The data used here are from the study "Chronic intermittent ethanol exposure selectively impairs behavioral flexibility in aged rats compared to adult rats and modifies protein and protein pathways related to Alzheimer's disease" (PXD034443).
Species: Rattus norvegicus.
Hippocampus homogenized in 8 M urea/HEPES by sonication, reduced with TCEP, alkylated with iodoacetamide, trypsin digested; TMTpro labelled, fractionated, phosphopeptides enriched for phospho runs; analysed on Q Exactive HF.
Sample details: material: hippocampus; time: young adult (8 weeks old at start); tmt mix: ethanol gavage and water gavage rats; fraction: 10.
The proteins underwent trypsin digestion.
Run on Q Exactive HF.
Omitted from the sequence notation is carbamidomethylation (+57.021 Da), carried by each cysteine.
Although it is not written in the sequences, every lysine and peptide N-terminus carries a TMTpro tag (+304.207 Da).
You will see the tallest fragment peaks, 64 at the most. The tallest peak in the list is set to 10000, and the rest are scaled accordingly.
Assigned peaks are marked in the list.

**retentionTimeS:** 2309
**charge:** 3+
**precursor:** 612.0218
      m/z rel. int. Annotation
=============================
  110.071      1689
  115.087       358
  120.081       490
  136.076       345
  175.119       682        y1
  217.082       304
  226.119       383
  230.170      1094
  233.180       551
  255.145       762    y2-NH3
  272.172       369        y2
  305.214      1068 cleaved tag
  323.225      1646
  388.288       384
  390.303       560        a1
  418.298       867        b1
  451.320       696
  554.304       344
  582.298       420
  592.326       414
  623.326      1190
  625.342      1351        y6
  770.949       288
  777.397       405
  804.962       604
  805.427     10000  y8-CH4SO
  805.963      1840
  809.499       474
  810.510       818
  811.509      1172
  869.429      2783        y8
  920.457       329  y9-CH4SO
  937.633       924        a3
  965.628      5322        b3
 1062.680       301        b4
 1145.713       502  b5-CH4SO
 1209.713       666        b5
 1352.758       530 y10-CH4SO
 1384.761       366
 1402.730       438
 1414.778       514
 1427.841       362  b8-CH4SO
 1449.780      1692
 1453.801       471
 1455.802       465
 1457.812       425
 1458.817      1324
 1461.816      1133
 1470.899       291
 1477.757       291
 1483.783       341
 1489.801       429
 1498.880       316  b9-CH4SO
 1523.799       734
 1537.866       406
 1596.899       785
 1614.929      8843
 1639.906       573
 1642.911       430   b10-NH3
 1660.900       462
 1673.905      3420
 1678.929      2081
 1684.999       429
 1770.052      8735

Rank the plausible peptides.
IKDPM[Oxidation]PQGAPR
How sure: confident, 99%

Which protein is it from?
Phosphatidylinositol 3,4,5-trisphosphate-dependent Rac exchanger 1 protein (Prex1, A0A8I6GLR6), residues 1623 to 1633; it is shared, with other genes numbering 1.

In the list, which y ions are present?
y1, y2, y6 and y8.

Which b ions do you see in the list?
b1, b3, b4 and b5.